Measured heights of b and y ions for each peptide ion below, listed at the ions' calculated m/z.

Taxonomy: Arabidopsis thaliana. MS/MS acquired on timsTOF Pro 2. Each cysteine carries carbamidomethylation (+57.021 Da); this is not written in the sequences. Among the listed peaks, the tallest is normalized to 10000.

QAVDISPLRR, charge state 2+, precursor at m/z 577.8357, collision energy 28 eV
414.198,10000 "b4"
541.357,6089 "y4"
628.389,5908 "y5"
741.473,7363 "y6"
856.500,7271 "y7"
955.568,4456 "y8"
980.552,7729 "b9"
1026.605,818 "y9"

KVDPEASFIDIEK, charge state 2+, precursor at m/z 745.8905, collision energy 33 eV
343.198,10000 "b3"
504.266,2649 "y4"
569.293,5044 "b5"
617.350,7520 "y5"
851.451,4443 "y7"
1102.542,769 "b10"
1148.583,5127 "y10"
1263.610,5127 "y11"
1344.668,8545 "b12"

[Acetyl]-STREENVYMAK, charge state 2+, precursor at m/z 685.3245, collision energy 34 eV
218.150,4285 "y2"
349.190,6489 "y3"
512.254,8154 "y4"
645.284,10000 "b5"
725.365,4702 "y6"
759.327,6250 "b6"
858.395,4465 "b7"
1021.458,4761 "b8"
1152.499,2024 "b9"
1223.536,3750 "b10"

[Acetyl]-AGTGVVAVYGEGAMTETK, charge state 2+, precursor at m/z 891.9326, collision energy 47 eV
329.146,4487 "b4"
428.214,10000 "b5"
478.251,4648 "y4"
527.282,7407 "b6"
598.320,8325 "b7"
609.291,4487 "y5"
737.350,4973 "y7"
866.392,1567 "y8"
923.414,5083 "y9"
1086.477,4487 "y10"
1185.546,3838 "y11"
1256.583,486 "y12"
1355.651,2756 "y13"

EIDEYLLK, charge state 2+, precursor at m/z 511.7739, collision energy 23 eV
260.197,4006 "y2"
373.281,3035 "y3"
536.344,2322 "y4"
665.387,1722 "y5"
763.351,1910 "b6"
780.414,10000 "y6"
893.498,2698 "y7"

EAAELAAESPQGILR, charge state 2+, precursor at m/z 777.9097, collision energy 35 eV
401.167,2781 "b4"
514.251,4729 "b5"
585.288,3140 "b6"
656.325,4692 "b7"
683.420,10000 "y6"
770.452,3538 "y7"
899.495,3899 "y8"
970.532,3213 "y9"
1041.569,2166 "y10"
1154.653,2274 "y11"
1354.733,2634 "y13"

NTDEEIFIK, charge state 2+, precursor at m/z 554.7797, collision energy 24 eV
407.265,2874 "y3"
520.349,10000 "y4"
649.392,7070 "y5"
778.435,2874 "y6"
893.461,5137 "y7"
994.509,2983 "y8"

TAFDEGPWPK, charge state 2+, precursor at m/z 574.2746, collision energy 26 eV
430.245,10000 "y3"
584.319,4180 "y5"
713.362,7539 "y6"
828.389,7129 "y7"
904.384,5576 "b8"
975.457,5903 "y8"

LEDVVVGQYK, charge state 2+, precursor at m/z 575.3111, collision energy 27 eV
358.161,9839 "b3"
457.229,8467 "b4"
495.256,10000 "y4"
556.298,8711 "b5"
594.325,8467 "y5"
693.393,5083 "y6"
907.488,5483 "y8"
1036.531,3792 "y9"